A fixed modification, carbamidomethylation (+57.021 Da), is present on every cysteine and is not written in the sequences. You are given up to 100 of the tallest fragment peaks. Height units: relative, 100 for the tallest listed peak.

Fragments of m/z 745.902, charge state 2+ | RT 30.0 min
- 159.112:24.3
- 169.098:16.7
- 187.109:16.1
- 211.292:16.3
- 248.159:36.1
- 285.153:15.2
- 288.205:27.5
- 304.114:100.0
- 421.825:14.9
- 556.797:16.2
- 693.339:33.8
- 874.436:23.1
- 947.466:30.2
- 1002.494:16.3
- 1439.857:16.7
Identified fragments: 248.16 y2 | 874.44 b8 | 1002.49 b9
Suggested sequence: GRLTPYADQLQTK
Assignment confidence: high, 90%
Also possible: none found
Monoisotopic mass: 1489.7889 Da | Share of listed intensity explained: 19% | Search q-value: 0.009 | Protein: Apolipoprotein A-IV (APOA4, Q32PJ2) | Protein's organism: Bos taurus | Precursor neutral mass: 1489.789 Da

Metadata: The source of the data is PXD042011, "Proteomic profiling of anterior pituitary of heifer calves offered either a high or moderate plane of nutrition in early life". Sample source (organism): Bos taurus. The sample: material: anterior pituitary; time: 21 weeks of age. Protease: trypsin. The instrument in this experiment was Q Exactive HF; ions were fragmented by HCD.